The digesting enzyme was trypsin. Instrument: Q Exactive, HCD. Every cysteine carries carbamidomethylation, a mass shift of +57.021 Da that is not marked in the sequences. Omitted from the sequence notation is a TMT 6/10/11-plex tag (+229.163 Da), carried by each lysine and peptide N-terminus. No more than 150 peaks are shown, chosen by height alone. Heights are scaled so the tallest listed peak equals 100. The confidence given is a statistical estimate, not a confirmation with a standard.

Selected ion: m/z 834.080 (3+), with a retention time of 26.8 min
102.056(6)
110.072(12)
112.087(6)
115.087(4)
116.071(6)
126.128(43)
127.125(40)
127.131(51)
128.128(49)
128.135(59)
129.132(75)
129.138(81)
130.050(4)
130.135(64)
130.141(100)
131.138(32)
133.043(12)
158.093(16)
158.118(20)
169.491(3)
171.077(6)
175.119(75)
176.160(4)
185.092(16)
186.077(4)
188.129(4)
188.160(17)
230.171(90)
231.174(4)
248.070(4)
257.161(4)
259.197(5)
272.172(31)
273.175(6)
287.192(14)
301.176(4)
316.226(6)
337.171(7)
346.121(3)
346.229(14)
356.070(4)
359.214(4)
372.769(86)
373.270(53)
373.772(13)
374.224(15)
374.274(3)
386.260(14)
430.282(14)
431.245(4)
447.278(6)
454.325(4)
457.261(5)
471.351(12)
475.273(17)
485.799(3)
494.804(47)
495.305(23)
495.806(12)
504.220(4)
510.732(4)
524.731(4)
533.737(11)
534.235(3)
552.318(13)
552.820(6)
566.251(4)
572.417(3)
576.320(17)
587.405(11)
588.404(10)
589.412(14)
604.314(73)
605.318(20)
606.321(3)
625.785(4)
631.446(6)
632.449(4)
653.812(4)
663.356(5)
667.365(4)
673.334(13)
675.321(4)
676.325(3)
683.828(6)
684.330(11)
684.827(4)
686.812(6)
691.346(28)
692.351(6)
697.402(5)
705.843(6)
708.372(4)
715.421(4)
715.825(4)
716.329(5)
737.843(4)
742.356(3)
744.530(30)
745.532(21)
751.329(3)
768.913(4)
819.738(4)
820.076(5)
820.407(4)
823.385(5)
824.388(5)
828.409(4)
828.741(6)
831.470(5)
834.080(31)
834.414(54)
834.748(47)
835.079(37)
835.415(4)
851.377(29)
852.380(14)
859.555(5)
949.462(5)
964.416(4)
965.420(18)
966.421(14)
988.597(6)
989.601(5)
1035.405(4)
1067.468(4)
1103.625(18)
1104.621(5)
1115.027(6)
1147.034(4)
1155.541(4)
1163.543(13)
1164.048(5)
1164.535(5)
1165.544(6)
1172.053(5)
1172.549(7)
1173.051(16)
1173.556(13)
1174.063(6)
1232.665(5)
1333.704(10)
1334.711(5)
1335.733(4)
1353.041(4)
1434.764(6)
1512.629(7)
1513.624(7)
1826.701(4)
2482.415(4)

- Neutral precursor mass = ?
  2499.218 Da, i.e. (m/z − 1.00728) × 3.

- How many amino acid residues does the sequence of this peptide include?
  It has 18 residues.

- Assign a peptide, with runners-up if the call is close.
  - GSTESCNTTTEDEDLKVR | 0.99

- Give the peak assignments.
  102.056: imm(E), 112.087: imm(R-NH3), 126.128: tag reporter, 127.125: tag reporter, 127.131: tag reporter, 128.128: tag reporter, 128.135: tag reporter, 129.132: tag reporter, 129.138: tag reporter, 130.135: tag reporter, 130.141: tag reporter, 131.138: tag reporter, 133.043: imm(C(cam)), 158.093: y1-NH3, 175.119: y1, 230.171: intact tag, 231.174: intact tag+i, 248.070: int SC, 257.161: y2-NH3, 259.197: a1, 287.192: b1, 316.226: y3²⁺, 346.229: a2, 372.769: y4²⁺, 373.270: y4²⁺+i, 373.772: y4²⁺+2i, 374.224: b2, 374.274: y4²⁺+3i, 430.282: y5²⁺, 447.278: a3, 457.261: b3-H2O, 471.351: int LK, 475.273: b3, 485.799: y6-H2O²⁺, 494.804: y6²⁺, 495.305: y6²⁺+i, 495.806: y6²⁺+2i, 552.318: y7²⁺, 552.820: y7²⁺+i, 576.320: a4, 604.314: b4, 605.318: b4+i, 606.321: b4+2i, 631.446: y3, 632.449: y3+i, 663.356: a5, 667.365: y9²⁺, 673.334: b5-H2O, 691.346: b5, 692.351: b5+i, 715.421: int EDLK, 744.530: y4, 745.532: y4+i, 823.385: a6, 824.388: a6+i, 828.409: prec-NH3³⁺, 828.741: prec-NH3³⁺+i, 834.080: prec³⁺, 834.414: prec³⁺+i, 834.748: prec³⁺+2i, 835.079: prec³⁺+3i, 851.377: b6, 852.380: b6+i, 859.555: y5, 965.420: b7, 966.421: b7+i, 988.597: y6, 989.601: y6+i, 1103.625: y7, 1104.621: y7+i, 1232.665: y8, 1434.764: y10, 1512.629: b12, 1513.624: b12+i

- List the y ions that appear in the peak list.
  y1, y3, y4, y5, y6, y7, y8, y9 and y10.